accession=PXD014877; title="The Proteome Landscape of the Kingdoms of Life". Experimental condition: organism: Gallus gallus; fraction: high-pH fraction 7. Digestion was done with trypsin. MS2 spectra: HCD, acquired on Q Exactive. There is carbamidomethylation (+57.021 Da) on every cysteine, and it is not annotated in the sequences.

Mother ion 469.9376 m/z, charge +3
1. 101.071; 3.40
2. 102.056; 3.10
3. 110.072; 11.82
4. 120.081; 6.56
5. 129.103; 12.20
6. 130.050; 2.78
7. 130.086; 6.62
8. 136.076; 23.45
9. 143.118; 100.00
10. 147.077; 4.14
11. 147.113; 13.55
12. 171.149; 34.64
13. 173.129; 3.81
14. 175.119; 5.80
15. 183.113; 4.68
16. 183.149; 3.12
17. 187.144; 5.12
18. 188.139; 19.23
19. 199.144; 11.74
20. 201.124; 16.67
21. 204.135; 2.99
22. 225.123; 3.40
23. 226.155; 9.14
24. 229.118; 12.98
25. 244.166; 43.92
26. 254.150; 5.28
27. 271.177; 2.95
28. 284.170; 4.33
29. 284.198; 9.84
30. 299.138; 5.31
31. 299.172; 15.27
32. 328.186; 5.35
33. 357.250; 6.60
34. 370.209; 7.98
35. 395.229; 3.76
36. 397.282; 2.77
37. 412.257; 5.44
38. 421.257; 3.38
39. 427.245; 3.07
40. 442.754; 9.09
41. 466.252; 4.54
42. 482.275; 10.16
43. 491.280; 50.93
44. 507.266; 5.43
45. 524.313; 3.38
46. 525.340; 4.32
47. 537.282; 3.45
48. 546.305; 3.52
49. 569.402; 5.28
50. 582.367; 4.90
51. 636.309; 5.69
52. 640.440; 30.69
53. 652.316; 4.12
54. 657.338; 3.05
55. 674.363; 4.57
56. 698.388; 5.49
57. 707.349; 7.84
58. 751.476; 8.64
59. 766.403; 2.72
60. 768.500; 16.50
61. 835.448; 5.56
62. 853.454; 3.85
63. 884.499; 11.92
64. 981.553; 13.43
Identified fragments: y1 +K = 147.113, y2 +H = 284.170, y4 +YV = 546.305, y5 +Q = 674.363, y7 +PI = 884.499, y7++ = 442.754, y8 +P = 981.553, y8++ = 491.280, b2 +VV = 199.144, b3 +E = 328.186, b5 +VP = 524.313, y1-H2O = 129.103, y1-NH3 = 130.086, y5-NH3 = 657.338, a2 = 171.149, int(PPIQYV) = 698.388, imm. Q = 101.071, imm. E = 102.056, imm. H = 110.072, imm. Y = 136.076
Candidate sequences: {"VVEVPPIQYVHK": "confident"}
Molecular formula: C67H106N16O17
Error: -0.9 ppm
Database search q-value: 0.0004
Source protein: palmitoyl-CoA hydrolase (ACOT7, A0A8V0ZAB8)
Residues: 145-156
Residues the ladder does not order: P6-I7, Y9-V10